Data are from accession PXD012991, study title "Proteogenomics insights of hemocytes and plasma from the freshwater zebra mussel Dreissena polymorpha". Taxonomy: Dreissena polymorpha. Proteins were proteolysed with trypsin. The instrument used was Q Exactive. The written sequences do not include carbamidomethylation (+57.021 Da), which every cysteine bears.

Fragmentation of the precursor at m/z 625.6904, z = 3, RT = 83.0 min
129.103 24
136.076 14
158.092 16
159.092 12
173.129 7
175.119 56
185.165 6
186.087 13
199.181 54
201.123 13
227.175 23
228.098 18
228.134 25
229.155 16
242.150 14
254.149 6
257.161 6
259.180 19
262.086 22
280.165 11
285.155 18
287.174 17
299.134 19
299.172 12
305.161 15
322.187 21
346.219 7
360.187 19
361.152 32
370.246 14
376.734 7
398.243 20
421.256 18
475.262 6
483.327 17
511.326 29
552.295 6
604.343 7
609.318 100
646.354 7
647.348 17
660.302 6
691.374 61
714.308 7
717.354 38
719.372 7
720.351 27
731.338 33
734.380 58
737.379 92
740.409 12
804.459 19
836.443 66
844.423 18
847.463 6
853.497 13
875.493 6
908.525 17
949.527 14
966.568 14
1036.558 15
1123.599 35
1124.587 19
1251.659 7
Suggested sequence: ILGAGVLQSSLVQGMVFR
Certainty: very strong, 99%
PTMs: none
Molecular formula: C84H143N23O23S
Calculated monoisotopic mass: 1874.0448 Da
Mass error: +2.4 ppm
Matched intensity: 55%
Cleavages seen: 13 of 17
Protein's organism: Dreissena polymorpha
Fragment matches: 158.092 is y1-NH3, 173.129 is internal-SL-CO, 175.119 is y1, 186.087 is internal-QG, 199.181 is a2, 201.123 is internal-SL, 227.175 is b2, 228.134 is internal-VQ, 242.150 is internal-LQ, 285.155 is internal-VQG, 299.172 is internal-LGAG, 305.161 is y5(2+), 322.187 is y2, 398.243 is internal-GVLQ, 421.256 is y3, 475.262 is y8(2+), 483.327 is a6, 511.326 is b6, 552.295 is y4, 609.318 is y5, 720.351 is y6-NH3, 737.379 is y6, 836.443 is y7, 908.525 is b10-H2O, 949.527 is y8, 1036.558 is y9, 1123.599 is y10, 1251.659 is y11